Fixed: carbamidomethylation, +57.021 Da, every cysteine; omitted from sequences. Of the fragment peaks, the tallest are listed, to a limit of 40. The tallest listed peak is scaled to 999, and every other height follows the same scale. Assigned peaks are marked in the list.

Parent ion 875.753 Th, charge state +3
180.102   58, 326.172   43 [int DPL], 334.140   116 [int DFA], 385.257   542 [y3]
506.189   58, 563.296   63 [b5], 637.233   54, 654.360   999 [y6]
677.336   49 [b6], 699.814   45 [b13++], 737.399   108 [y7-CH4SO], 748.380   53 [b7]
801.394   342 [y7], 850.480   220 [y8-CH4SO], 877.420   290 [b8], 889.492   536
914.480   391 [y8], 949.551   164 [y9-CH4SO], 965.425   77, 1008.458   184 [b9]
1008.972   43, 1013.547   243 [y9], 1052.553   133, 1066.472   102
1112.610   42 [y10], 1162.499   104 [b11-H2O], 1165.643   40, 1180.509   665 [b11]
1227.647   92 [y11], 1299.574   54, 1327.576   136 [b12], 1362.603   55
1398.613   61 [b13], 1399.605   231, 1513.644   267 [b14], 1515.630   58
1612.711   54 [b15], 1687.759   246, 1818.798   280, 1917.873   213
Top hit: (+43.01)-ATPHINAEMGDFADVVLM(+15.99)PGDPLR 0.35
Precursor neutral mass: 2624.237 Da

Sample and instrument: The sample material stems from Enterobacter cloacae. Conditions of this sample: strain: ATCC 23355; material: cell lysate; extract: streptavidin enrichment of click-labelled proteins. Protease for the digest: trypsin. MS/MS acquired on Q Exactive Plus. Where isotope peaks gave a fragment's charge, it was converted to its singly charged m/z.